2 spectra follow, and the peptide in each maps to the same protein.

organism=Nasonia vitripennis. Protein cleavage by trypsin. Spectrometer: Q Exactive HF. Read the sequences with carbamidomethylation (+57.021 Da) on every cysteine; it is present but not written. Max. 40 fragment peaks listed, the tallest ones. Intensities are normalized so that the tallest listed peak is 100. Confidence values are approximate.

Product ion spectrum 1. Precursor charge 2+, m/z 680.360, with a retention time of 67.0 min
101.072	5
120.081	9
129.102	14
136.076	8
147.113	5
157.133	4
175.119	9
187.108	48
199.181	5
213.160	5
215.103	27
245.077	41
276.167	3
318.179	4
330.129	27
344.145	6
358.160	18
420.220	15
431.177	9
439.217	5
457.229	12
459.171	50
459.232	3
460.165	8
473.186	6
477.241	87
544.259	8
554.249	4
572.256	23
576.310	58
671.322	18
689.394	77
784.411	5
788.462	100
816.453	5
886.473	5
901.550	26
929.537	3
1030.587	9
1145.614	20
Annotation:
175.119 → y(1)+
276.167 → y(2)+
420.220 → y(4)+
477.241 → y(5)+
576.310 → y(6)+
689.394 → y(7)+
788.462 → y(8)+
901.550 → y(9)+
1030.587 → y(10)+
1145.614 → y(11)+
215.103 → b(2)+
330.129 → b(3)+
459.171 → b(4)+
572.256 → b(5)+
671.322 → b(6)+
784.411 → b(7)+
459.232 → y(5)-H2O+
554.249 → b(5)-H2O+
187.108 → a(2)+
431.177 → a(4)+
544.259 → a(5)+
213.160 → internal IV
245.077 → internal DE
344.145 → internal VDE
358.160 → internal DEI
457.229 → internal VDEI
First choice: DVDEIVLVGGSTR - secure, 99%

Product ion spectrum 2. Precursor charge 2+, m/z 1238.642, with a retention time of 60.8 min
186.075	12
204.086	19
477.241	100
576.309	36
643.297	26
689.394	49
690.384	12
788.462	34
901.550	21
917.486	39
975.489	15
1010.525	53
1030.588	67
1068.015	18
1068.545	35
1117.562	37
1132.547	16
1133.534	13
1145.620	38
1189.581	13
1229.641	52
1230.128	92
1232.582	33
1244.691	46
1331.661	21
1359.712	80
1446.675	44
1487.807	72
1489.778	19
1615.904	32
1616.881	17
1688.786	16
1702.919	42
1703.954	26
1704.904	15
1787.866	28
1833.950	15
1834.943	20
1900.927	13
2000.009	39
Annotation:
477.241 → y(5)+
576.309 → y(6)+
689.394 → y(7)+
788.462 → y(8)+
901.550 → y(9)+
1030.588 → y(10)+
1145.620 → y(11)+
1244.691 → y(12)+
1359.712 → y(13)+
1487.807 → y(14)+
1615.904 → y(15)+
1702.919 → y(16)+
1833.950 → y(17)+
917.486 → y(17)++
1010.525 → y(19)++
1132.547 → y(21)++
643.297 → b(6)+
1117.562 → b(10)+
1232.582 → b(11)+
1331.661 → b(12)+
1446.675 → b(13)+
1688.786 → b(15)+
1787.866 → b(16)+
1900.927 → b(17)+
2000.009 → b(18)+
1229.641 → parent-H2O++
1230.128 → parent-NH3++
1834.943 → y(17)+ isotope
First choice: VLEDADMSKKDVDEIVLVGGSTR - probable, 90%

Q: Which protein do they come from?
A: Delta-aminolevulinic acid dehydratase (100120866, A0A7M7G5S9).

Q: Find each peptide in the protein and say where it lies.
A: VLEDADMSKKDVDEIVLVGGSTR (651-673), DVDEIVLVGGSTR (661-673).

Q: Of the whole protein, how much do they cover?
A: Covered residues: 23/964 (2%).